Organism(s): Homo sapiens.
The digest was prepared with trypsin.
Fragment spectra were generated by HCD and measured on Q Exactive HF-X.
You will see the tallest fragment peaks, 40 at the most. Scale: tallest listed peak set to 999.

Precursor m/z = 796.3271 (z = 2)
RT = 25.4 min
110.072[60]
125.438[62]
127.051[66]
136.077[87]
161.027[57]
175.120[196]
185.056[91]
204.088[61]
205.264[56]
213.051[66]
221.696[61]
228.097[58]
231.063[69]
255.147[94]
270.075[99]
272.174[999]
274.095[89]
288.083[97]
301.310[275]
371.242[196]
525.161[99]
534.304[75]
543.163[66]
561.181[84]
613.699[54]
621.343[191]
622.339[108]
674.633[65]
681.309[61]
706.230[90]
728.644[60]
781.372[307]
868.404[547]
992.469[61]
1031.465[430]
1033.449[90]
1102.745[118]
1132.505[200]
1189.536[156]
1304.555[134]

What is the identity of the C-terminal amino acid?
That is arginine (R).

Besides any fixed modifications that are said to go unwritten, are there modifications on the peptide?
Yes, namely deamidation on N2, deamidation on N4 and carbamidomethylation on C9.

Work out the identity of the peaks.
immonium Y 136.077, y1 175.120, b2-H2O 213.051, b2 231.063, y2-NH3 255.147, b3-H2O 270.075, y2 272.174, b3 288.083, y3 371.242, y4 534.304, b6-H2O 543.163, b6 561.181, y5 621.343, b7-H2O 706.230, y6 781.372, y7 868.404, y8 1031.465, y9 1132.505, y10 1189.536, y11 1304.555

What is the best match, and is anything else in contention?
DN[Deamidated]GN[Deamidated]GTYSC[Carbamidomethyl]SYVPR, very strong

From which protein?
Filamin-A (FLNA, P21333), residues 725 to 738.

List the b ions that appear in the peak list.
b2, b3 and b6.